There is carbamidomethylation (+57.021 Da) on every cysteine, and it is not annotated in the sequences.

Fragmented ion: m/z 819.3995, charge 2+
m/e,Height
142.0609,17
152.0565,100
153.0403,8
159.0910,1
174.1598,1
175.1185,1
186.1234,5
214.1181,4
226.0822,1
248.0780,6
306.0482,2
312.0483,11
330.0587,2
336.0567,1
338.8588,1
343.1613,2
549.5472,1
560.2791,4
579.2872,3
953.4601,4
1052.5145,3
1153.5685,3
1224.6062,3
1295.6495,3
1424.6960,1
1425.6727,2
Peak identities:
* 175.1185 = y_1
* 579.2872 = y_5
* 953.4601 = y_8
* 1052.5145 = y_9
* 1153.5685 = y_10
* 1224.6062 = y_11
* 1295.6495 = y_12
* 1424.6960 = y_13
* 214.1181 = b_2
* 343.1613 = b_3
* 186.1234 = a_2
Ranking:
  NVEAATVCTLGPSYR (99%)
Chemical formula: C69H112N20O24S
Monoisotopic mass: 1636.7879 Da
Mass error: -2.1 ppm
Backbone bonds with an ion: 8 of 14

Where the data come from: The sample was obtained from Caenorhabditis elegans. Sample conditions: material: whole worm lysate, RNA bait pulldown; time: gravid adult; medium: NGM plates with E. coli HB101. Proteolysis: trypsin. The mass spectrometer was Q Exactive. The peak lists were processed by MaxQuant, which moves fragments of known charge to their 1+ m/z.